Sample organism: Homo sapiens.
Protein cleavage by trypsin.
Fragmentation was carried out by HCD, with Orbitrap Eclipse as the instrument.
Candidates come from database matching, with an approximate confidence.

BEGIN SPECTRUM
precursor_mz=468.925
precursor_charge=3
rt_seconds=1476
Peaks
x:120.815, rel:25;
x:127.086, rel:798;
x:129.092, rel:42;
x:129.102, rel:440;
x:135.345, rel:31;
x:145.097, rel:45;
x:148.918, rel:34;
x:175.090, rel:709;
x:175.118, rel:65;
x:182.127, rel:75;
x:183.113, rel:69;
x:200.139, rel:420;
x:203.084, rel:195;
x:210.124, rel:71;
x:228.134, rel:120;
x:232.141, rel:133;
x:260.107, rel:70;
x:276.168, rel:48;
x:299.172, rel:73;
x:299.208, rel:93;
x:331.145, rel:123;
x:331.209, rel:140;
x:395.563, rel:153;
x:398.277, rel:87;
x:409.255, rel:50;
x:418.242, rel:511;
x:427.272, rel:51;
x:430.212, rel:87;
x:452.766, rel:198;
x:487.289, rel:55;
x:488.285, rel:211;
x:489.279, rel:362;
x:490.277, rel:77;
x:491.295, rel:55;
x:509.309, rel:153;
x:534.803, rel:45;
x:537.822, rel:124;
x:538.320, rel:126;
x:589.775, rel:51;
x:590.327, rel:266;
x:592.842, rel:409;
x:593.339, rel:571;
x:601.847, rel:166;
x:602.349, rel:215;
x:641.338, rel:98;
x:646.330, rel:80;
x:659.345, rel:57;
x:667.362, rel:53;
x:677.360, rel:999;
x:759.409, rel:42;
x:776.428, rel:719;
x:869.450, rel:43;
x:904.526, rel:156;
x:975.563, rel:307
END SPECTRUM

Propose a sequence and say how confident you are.
AMQVAKVSTASVGR
Confidence: almost certain

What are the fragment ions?
m/z 175.090: a2
m/z 175.118: y1
m/z 200.139: internal AK
m/z 203.084: b2
m/z 228.134: internal QV
m/z 232.141: y2
m/z 260.107: internal MQ
m/z 299.172: internal QVA
m/z 299.208: internal VAK
m/z 331.145: b3
m/z 331.209: y3
m/z 398.277: internal VAKV
m/z 418.242: y4
m/z 430.212: b4
m/z 452.766: y9^2+
m/z 488.285: y10^2+
m/z 489.279: y5
m/z 537.822: y11^2+
m/z 538.320: y11^2+ 13C
m/z 590.327: y6
m/z 592.842: y12-H2O^2+
m/z 593.339: y12-NH3^2+
m/z 601.847: y12^2+
m/z 602.349: y12^2+ 13C
m/z 659.345: y7-H2O
m/z 667.362: y13^2+
m/z 677.360: y7
m/z 759.409: y8-NH3
m/z 776.428: y8
m/z 904.526: y9
m/z 975.563: y10

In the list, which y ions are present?
y1, y2, y3, y4, y5, y6, y7, y8, y9, y10, y11, y12 and y13.

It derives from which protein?
Ribosome biogenesis regulatory protein homolog (RRS1, Q15050), residues 221 to 234.